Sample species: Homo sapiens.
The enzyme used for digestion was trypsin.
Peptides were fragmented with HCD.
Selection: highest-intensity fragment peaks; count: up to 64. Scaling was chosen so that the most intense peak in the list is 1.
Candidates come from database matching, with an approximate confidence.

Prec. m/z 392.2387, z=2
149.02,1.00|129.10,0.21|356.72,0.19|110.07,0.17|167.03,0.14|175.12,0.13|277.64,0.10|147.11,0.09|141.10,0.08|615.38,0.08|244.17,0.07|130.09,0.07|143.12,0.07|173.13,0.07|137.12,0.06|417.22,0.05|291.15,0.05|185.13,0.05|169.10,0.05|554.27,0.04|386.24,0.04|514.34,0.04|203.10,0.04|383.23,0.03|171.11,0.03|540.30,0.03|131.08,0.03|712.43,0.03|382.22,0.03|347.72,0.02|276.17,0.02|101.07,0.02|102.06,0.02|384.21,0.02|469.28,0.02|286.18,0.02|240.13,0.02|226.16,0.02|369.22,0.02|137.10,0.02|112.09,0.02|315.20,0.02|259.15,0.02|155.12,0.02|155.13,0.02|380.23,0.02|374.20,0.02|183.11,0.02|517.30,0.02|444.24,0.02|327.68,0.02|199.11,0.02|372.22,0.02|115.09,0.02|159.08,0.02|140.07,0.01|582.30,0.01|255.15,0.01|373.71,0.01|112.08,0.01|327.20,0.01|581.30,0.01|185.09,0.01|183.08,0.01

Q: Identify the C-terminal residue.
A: K, that is, lysine.

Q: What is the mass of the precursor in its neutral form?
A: Applying (m/z − 1.00728) × 2 yields 782.463 Da.

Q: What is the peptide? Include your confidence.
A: APTKAAPK (almost certain)

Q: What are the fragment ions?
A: 129.10: y(1)-18; 356.72: y(7)^2; 147.11: y(1); 141.10: a(2); 615.38: y(6); 244.17: y(2); 130.09: y(1)-17; 169.10: b(2); 386.24: y(4); 514.34: y(5); 383.23: prec-18^2; 712.43: y(7); 469.28: b(5); 240.13: int AAP; 226.16: y(2)-18; 315.20: y(3); 372.22: int TKAA; 327.20: int PTK

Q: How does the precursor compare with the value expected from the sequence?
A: Taking 392.2398 as the calculated m/z, the error equals -2.8 ppm.

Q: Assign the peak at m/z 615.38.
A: m/z 615.38 is assigned as y(6), that is, the last 6 residues (TKAAPK), charge 1+.

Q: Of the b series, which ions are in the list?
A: b2 and b5.

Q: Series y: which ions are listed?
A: y1, y2, y3, y4, y5, y6 and y7.